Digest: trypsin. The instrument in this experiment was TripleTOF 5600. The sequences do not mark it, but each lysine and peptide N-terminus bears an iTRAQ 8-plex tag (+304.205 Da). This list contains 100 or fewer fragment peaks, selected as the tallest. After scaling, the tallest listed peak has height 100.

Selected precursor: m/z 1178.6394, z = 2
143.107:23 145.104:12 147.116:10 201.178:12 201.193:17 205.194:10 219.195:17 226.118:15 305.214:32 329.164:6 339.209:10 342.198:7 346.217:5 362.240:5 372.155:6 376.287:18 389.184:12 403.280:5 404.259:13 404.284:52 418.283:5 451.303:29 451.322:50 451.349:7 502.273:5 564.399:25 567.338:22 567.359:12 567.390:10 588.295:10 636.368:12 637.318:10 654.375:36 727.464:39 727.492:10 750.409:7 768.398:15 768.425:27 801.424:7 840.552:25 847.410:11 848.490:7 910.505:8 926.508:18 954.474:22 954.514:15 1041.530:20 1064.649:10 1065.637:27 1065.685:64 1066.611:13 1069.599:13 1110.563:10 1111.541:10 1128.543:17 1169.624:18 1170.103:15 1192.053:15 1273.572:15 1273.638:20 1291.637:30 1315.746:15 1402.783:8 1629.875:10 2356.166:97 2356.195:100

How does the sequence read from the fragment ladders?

With m/z 1178.6394 and charge 2+, the precursor has a neutral mass of 2355.264 Da.

y series, reading in from the C-terminus, initial value water plus a proton (19.018):
y1 451.322: +432.304 = K(+304.21)
y2 564.399: +113.077 = L/I
y3 727.464: +163.065 = Y
y4 840.552: +113.088 = L/I
y? 1315.746: +475.194 = a gap that this step does not resolve
y? 1402.783: +87.037 = S
Spacing between the final y ion and MH+: 953.49 = a gap that this step does not resolve

b-ion ladder, read starting at the N-terminus, from a single proton (1.007):
b1 404.284: +403.277 = V with the terminal +304.21
b2 567.338: +163.054 = Y
b3 654.375: +87.037 = S
b4 768.425: +114.050 = N
b5 954.514: +186.089 = W
b6 1041.530: +87.016 = S
b7 1128.543: +87.013 = S

Given the precursor mass, the b ion at 1128.543 and the y ion at 840.552 break bonds that are 388.18 apart: a gap that this step does not resolve

Reading, N- to C-terminus: VYSNWSS<388.18>LYLK (unresolved stretches are given as masses). Each L may be isoleucine.

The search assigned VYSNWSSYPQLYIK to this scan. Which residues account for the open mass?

388.18 = YPQ (calculated 388.175)
Its calculated mass is 2355.272 Da, and the precursor gives 2355.264.

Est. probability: 99%
Assignments: {"b1": 404.28, "y1": 451.32, "y3": 727.46, "b3": 654.38, "intact tag": 305.21, "b8": 1291.64, "b4": 768.43, "y2": 564.40, "y4": 840.55, "b2": 567.34, "b6": 1041.53, "b8-H2O": 1273.64, "a1": 376.29, "precursor-H2O²⁺": 1169.62, "a5": 926.51, "b7": 1128.54, "b5": 954.51, "y8": 1315.75, "YPQ internal": 389.18, "b3-H2O": 636.37, "b7-H2O": 1110.56, "b7-NH3": 1111.54, "y9": 1402.78, "b4-H2O": 750.41}